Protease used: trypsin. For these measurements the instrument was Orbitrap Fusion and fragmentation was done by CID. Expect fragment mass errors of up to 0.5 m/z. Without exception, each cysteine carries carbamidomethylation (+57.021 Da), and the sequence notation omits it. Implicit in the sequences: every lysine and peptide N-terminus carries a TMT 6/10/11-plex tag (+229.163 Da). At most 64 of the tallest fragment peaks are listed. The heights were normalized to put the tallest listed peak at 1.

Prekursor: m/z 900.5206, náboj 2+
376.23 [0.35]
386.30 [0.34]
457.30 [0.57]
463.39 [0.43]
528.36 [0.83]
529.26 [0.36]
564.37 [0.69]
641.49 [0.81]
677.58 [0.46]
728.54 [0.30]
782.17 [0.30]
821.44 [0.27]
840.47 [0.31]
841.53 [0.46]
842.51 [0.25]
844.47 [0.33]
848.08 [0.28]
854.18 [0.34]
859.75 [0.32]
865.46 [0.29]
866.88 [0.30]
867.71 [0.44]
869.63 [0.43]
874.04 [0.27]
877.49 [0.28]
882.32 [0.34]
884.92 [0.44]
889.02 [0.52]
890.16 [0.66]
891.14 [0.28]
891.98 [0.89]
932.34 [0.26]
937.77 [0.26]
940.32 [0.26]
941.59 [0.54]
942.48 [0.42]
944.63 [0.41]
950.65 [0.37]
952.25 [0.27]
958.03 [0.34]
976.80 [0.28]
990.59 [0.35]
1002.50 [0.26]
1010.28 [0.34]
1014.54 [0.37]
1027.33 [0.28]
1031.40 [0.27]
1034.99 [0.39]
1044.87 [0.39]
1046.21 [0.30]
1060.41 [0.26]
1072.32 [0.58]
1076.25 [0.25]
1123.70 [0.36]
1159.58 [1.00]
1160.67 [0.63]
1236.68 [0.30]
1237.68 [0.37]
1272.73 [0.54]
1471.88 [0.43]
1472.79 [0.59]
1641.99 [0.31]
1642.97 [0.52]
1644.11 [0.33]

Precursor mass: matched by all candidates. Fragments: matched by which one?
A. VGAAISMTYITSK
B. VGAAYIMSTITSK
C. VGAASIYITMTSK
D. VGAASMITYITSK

Answer A: VGAAISMTYITSK. How many b and y ions does each candidate match? 18 for A, 12 for B, 12 for C and 14 for D.

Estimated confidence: 0.99
Ion assignments:
1159.58 → y8+
528.36 → b4+
641.49 → b5+
564.37 → y3+
1160.67 → y8+ isotope
457.30 → b3+
1272.73 → y9+
941.59 → y6+
677.58 → y4+
841.53 → b7-H2O+
463.39 → y2+
1471.88 → y12+
1123.70 → b9+
529.26 → b4+ isotope
376.23 → y1+
386.30 → b2+
840.47 → y5+
1236.68 → b10+
728.54 → b6+
842.51 → b7-H2O+ isotope